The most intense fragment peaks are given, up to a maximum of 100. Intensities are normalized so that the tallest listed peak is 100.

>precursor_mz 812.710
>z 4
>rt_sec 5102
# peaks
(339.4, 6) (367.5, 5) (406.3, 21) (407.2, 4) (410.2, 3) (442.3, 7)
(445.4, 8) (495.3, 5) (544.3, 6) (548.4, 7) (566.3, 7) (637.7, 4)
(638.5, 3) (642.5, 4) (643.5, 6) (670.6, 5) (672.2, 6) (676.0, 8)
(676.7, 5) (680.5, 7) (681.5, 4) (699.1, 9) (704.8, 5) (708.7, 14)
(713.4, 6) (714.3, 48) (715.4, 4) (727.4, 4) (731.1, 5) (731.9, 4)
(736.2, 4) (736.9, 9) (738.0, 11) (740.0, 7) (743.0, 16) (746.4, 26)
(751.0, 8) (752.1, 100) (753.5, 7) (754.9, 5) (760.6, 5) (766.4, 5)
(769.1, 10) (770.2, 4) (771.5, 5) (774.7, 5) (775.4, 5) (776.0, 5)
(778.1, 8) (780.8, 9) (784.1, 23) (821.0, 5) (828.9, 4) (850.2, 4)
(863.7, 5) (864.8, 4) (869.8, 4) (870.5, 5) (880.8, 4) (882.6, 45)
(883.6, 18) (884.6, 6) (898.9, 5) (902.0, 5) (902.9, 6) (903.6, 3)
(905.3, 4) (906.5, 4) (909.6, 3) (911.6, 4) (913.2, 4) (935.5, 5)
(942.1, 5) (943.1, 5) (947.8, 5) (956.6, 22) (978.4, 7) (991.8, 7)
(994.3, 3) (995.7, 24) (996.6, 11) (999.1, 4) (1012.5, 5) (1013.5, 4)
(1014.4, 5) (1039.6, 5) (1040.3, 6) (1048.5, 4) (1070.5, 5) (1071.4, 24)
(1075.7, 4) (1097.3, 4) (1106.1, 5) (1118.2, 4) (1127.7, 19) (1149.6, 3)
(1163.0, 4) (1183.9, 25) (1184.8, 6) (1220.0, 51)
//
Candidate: DGDKTKWGGKGVLKAVGN[Deamidated]VNNIIAPAVVKANL 0.45; DGDKTKWGGKGVLKAVGNVN[Deamidated]NIIAPAVVKANL 0.20; DGDKTKWGGKGVLKAVGNVNN[Deamidated]IIAPAVVKANL 0.05; other 0.30
The fragments leave the site open.
Precursor neutral mass: 3246.811 Da
Explained peaks, taking the likeliest candidate:
ion	m/z
y4	445.4
y5	544.3
y6	643.5
y7	714.3
y8^2+	406.3
y9	882.6
y10	995.7
b19^2+	956.6
b22^3+	752.1
b23^2+	1183.9
y7 M+1	715.4
y9 M+1	883.6
y10 M+1	996.6

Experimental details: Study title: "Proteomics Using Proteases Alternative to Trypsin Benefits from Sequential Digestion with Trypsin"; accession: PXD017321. The sample is from Schizosaccharomyces pombe OY26. Sample conditions: strain: oy26; material: whole cell lysate; extract: in-gel digest with AspN. The proteins had been digested by Asp-N. How were the spectra acquired? On LTQ Orbitrap Elite, using CID. The fragment scans are low resolution (about ±0.5 m/z).